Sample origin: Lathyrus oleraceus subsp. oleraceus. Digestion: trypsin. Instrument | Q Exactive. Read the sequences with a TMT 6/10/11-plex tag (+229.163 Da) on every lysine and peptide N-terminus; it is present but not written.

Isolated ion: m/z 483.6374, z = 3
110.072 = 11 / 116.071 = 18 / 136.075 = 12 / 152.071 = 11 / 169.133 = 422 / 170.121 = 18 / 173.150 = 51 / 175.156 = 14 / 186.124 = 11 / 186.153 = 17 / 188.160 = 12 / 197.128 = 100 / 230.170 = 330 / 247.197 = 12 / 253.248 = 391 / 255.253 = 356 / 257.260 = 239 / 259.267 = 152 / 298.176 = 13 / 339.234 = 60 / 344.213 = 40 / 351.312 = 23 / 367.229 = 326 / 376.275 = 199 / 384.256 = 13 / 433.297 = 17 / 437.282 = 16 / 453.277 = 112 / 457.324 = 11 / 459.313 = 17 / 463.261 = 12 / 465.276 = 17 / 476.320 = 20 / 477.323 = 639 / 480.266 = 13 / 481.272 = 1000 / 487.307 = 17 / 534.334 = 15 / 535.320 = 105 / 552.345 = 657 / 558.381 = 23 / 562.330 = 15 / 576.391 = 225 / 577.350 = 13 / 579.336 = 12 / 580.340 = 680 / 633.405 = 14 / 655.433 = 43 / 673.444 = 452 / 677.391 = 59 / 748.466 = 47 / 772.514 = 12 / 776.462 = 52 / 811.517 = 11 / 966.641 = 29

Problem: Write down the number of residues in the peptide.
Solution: Residue count: 9.

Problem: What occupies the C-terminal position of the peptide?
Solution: That is lysine (K).

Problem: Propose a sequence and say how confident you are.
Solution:
#1 HNVPVPVTK, probability 0.99

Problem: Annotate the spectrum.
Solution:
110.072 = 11 [immonium H] / 116.071 = 18 [?] / 136.075 = 12 [?] / 152.071 = 11 [?] / 169.133 = 422 [int. VP-CO] / 170.121 = 18 [?] / 173.150 = 51 [?] / 175.156 = 14 [?] / 186.124 = 11 [?] / 186.153 = 17 [?] / 188.160 = 12 [?] / 197.128 = 100 [int. VP] / 230.170 = 330 [tag ion] / 247.197 = 12 [?] / 253.248 = 391 [?] / 255.253 = 356 [?] / 257.260 = 239 [?] / 259.267 = 152 [?] / 298.176 = 13 [int. PVT] / 339.234 = 60 [a1] / 344.213 = 40 [?] / 351.312 = 23 [?] / 367.229 = 326 [b1] / 376.275 = 199 [y1] / 384.256 = 13 [?] / 433.297 = 17 [?] / 437.282 = 16 [?] / 453.277 = 112 [a2] / 457.324 = 11 [?] / 459.313 = 17 [y2-H2O] / 463.261 = 12 [b2-H2O] / 465.276 = 17 [?] / 476.320 = 20 [?] / 477.323 = 639 [y2] / 480.266 = 13 [?] / 481.272 = 1000 [b2] / 487.307 = 17 [?] / 534.334 = 15 [?] / 535.320 = 105 [?] / 552.345 = 657 [a3] / 558.381 = 23 [y3-H2O] / 562.330 = 15 [b3-H2O] / 576.391 = 225 [y3] / 577.350 = 13 [?] / 579.336 = 12 [?] / 580.340 = 680 [b3] / 633.405 = 14 [?] / 655.433 = 43 [y4-H2O] / 673.444 = 452 [y4] / 677.391 = 59 [b4] / 748.466 = 47 [a5] / 772.514 = 12 [y5] / 776.462 = 52 [b5] / 811.517 = 11 [?] / 966.641 = 29 [?]

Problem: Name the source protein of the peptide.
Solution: argininosuccinate synthase (KIW84_054050, A0A9D4WWL8, Pisum sativum), residues 243 to 251; the same sequence is also encoded elsewhere (other genes: 2).

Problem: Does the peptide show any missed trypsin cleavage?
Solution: There are none.